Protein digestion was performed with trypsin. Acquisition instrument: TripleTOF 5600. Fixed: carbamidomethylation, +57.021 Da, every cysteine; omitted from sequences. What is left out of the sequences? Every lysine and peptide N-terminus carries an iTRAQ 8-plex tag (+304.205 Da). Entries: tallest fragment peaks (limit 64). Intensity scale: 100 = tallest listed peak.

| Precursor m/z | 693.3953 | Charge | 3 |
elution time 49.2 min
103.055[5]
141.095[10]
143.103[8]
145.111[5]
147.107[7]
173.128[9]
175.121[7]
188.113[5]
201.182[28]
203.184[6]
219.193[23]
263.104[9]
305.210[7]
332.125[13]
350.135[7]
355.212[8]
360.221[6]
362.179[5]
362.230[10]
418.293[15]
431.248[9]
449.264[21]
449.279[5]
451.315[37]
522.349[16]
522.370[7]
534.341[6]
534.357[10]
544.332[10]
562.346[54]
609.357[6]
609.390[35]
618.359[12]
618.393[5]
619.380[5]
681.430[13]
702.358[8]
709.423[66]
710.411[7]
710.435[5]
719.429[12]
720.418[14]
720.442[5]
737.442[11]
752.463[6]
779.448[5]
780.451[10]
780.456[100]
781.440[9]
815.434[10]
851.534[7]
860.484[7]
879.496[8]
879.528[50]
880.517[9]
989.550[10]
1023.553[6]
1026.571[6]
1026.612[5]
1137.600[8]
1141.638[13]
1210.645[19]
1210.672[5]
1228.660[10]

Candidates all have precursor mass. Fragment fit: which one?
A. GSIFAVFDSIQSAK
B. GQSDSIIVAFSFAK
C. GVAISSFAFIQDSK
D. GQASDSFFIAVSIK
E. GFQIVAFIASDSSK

Select A (GSIFAVFDSIQSAK). b and y ion matches: 13 for A, 3 for B, 3 for C, 2 for D and 2 for E.

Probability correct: 99%
Marked peaks: {"263.10": "internal FD", "305.21": "tag ion", "332.13": "internal FDS-H2O", "350.14": "internal FDS", "360.22": "y4-H2O(2+)", "362.23": "b1", "431.25": "b2-H2O", "449.26": "b2", "451.32": "y1", "522.35": "y2", "534.36": "a3", "544.33": "b3-H2O", "562.35": "b3", "609.39": "y3", "709.42": "b4", "719.43": "y4-H2O", "720.42": "y4-NH3", "737.44": "y4", "752.46": "a5", "780.46": "b5", "851.53": "a6", "879.53": "b6", "1026.61": "b7", "1141.64": "b8", "1210.65": "b9-H2O", "1228.66": "b9"}